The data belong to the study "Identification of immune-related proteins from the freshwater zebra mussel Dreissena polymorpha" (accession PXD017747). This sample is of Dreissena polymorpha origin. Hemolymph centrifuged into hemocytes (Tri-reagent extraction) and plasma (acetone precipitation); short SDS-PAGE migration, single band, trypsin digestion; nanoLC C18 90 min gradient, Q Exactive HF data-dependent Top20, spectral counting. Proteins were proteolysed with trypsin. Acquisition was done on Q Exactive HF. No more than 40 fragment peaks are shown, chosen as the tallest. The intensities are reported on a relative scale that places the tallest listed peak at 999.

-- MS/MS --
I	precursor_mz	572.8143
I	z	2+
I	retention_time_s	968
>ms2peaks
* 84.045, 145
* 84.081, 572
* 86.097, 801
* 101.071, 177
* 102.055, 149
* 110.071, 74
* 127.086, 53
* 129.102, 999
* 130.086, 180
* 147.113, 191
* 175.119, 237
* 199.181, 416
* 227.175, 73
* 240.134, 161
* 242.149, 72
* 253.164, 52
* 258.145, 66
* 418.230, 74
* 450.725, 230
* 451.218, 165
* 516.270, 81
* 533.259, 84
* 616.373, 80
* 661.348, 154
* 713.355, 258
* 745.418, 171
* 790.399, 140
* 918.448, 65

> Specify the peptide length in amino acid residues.
The peptide has 10 residues.

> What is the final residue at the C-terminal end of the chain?
The residue is lysine (K).

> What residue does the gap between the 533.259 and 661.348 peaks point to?
Gap of 128.089 observed, consistent with residue mass 128.095 for lysine (K).

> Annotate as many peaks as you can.
147.11: y1; 418.23: y4; 533.26: y5; 661.35: y6; 790.40: y7; 918.45: y8; 516.27: y9²⁺; 227.18: b2; 129.10: y1-H2O; 130.09: y1-NH3; 258.15: y2-H2O; 450.73: y8-H2O²⁺; 451.22: y8-NH3²⁺; 199.18: a2; 242.15: internal-LQ; 84.05: imm E-H2O; 84.08: imm K-NH3; 86.10: imm L/I; 101.07: imm Q; 102.06: imm E

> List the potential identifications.
LLQEKDAAEK, high

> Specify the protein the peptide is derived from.
Myosin motor domain-containing protein (DPMN_026642, A0A9D4RDQ0), residues 1360 to 1369 (shared; other genes: 2).

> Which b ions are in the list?
b2.